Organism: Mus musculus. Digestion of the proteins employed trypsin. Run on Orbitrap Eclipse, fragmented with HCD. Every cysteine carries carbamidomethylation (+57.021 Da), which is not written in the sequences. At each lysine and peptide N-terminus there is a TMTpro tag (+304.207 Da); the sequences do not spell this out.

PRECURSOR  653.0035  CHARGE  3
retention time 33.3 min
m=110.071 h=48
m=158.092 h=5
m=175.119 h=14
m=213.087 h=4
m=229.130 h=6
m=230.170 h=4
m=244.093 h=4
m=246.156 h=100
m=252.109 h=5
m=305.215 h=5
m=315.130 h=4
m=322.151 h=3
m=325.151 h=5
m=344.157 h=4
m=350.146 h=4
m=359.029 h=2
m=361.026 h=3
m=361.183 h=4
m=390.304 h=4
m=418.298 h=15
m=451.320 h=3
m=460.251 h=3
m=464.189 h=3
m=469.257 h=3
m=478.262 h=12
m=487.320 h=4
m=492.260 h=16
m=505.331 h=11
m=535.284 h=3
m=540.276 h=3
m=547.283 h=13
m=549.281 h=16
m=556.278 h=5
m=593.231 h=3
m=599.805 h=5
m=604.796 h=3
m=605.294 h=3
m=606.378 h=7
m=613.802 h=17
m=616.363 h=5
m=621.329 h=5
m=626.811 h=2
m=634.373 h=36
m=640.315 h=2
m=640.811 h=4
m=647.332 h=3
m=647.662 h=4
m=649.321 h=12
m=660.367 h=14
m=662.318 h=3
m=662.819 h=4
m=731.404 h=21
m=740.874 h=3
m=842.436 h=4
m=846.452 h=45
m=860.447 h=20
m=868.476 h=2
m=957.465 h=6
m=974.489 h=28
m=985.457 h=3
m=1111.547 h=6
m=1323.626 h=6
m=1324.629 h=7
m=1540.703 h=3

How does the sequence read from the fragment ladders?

From precursor m/z 653.0035 and charge 3+, the neutral mass comes to 1955.989 Da.

From the C-terminus, the y series, with water plus one proton (19.018) as its origin:
y1 175.119: +156.101 = R
y2 246.156: +71.037 = A
y3 361.183: +115.027 = D
y4 460.251: +99.068 = V
y5 547.283: +87.032 = S
y6 660.367: +113.084 = L/I
y7 731.404: +71.037 = A
y8 860.447: +129.043 = E
y9 974.489: +114.042 = N
y10 1111.547: +137.058 = H
y12 1323.626: +212.079 = a mass that would fit D + P
Intact peptide (MH+) less the final y ion: 633.37 = unidentified residues

The b ions, taken from the N-terminus, build up from a proton (1.007):
b1 418.298: +417.291 = L/I with the terminal +304.21
b2 505.331: +87.033 = S
b3 634.373: +129.042 = E
b5 846.452: +212.079 = a mass that would fit D + P

So far the sequence reads LSE<212.079>HNEALSVDAR, with masses in place of the unread parts. Read L as L or I.

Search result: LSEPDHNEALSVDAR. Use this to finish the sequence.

212.079 Da is PD, whose residues add up to 212.080.
The peptide's calculated mass is 1955.987 Da.

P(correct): 99%
Identified fragments:
H immonium 110.07
y1-NH3 158.09
y1 175.12
internal PD 213.09
y2-NH3 229.13
internal NE 244.09
y2 246.16
internal HN 252.11
intact tag 305.22
internal NEA 315.13
y3-NH3 344.16
internal PDH 350.15
y3 361.18
a1 390.30
b1 418.30
y4 460.25
internal PDHN 464.19
b2-H2O 487.32
b6++ 492.26
b2 505.33
b7-H2O++ 540.28
y5 547.28
b7++ 549.28
y10++ 556.28
internal PDHNE 593.23
b8-H2O++ 604.80
b8-NH3++ 605.29
a3 606.38
b8++ 613.80
b3-H2O 616.36
b3 634.37
b9-H2O++ 640.32
b9-NH3++ 640.81
prec-NH3+++ 647.33
prec-NH3+++ isotope 647.66
b9++ 649.32
y6 660.37
y12++ 662.32
y12++ isotope 662.82
y7 731.40
y8-H2O 842.44
b5 846.45
y8 860.45
y9-NH3 957.47
y9 974.49
y10 1111.55
y12 1323.63
y12 isotope 1324.63